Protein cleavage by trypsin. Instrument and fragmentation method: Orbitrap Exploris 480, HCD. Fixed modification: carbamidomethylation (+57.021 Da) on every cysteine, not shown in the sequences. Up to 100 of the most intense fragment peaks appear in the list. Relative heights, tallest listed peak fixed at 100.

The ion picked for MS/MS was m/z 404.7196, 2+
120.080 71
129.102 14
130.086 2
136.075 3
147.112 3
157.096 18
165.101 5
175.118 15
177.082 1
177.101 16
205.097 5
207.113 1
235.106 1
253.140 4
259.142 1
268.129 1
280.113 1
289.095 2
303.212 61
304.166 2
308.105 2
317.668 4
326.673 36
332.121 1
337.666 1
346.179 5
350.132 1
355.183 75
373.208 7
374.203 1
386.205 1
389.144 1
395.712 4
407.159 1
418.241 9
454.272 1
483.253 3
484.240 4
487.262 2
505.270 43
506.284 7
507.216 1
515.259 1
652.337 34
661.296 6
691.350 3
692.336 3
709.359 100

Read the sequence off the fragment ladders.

The precursor ion at m/z 404.7196 carries charge 2+, so its neutral mass is 807.425 Da.

For the y series, read from the C-terminus and start from water plus a proton (19.018):
y1 175.118: +156.100 = R
y2 303.212: +128.094 = K
y3 418.241: +115.029 = D
y4 505.270: +87.029 = S
y5 652.337: +147.067 = F
y6 709.359: +57.022 = G
What remains between the final y ion and the whole peptide (MH+)? 99.07 = V

b ladder from the N-terminus, baseline proton = 1.007:
b ion 157.096: +156.089 = tentatively R, or G + V, order unknown
b ion 304.166: +147.070 = F

The peptide in the match is VGFSDKR, at 807.424 Da by calculation.

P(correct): 99%
Labelled peaks:
175.118  y1
303.212  y2
418.241  y3
505.270  y4
253.140  y4++
652.337  y5
326.673  y5++
709.359  y6
355.183  y6++
157.096  b2
304.166  b3
487.262  y4-H2O
691.350  y6-H2O
692.336  y6-NH3
346.179  y6-H2O++
129.102  a2
395.712  precursor-H2O++
177.101  internal GF-CO
205.097  internal GF
207.113  internal FS-CO
235.106  internal FS
332.121  internal FSD-H2O
350.132  internal FSD
120.080  imm F